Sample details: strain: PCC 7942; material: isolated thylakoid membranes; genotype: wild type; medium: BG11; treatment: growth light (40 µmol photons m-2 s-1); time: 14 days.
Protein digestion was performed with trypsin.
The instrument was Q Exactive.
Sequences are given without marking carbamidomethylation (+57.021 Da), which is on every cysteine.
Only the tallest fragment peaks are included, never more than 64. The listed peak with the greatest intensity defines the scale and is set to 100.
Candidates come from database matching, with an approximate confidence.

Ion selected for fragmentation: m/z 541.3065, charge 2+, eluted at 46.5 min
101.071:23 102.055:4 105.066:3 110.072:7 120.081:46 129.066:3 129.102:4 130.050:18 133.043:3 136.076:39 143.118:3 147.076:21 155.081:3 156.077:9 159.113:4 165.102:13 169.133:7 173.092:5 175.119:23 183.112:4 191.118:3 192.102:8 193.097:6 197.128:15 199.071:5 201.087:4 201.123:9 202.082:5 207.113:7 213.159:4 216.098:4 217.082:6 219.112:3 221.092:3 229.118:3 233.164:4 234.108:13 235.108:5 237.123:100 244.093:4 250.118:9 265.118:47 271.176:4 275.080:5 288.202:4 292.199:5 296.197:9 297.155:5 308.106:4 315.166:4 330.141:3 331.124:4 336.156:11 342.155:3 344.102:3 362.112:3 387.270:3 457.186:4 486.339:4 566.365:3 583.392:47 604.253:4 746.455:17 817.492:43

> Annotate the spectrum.
175.119 → y1 +R
288.202 → y2 +L
387.270 → y3 +V
486.339 → y4 +V
583.392 → y5 +P
292.199 → y5(2+)
746.455 → y6 +Y
817.492 → y7 +A
265.118 → b2 +TY
336.156 → b3 +A
271.176 → y2-NH3
566.365 → y5-NH3
237.123 → a2
169.133 → internal PV-CO
197.128 → internal PV
207.113 → internal YA-CO
213.159 → internal VL
235.108 → internal YA
296.197 → internal PVV
136.076 → imm. Y

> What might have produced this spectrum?
TYAYPVVLR (almost certain)

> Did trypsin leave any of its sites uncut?
The peptide contains none.

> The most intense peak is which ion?
m/z 237.123 corresponds to a2, i.e. the first 2 residues (TY), charge 1+, minus CO.

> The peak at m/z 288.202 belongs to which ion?
Ion: y2. m/z: 288.202. Corresponds to the last 2 residues (LR), charge 1+.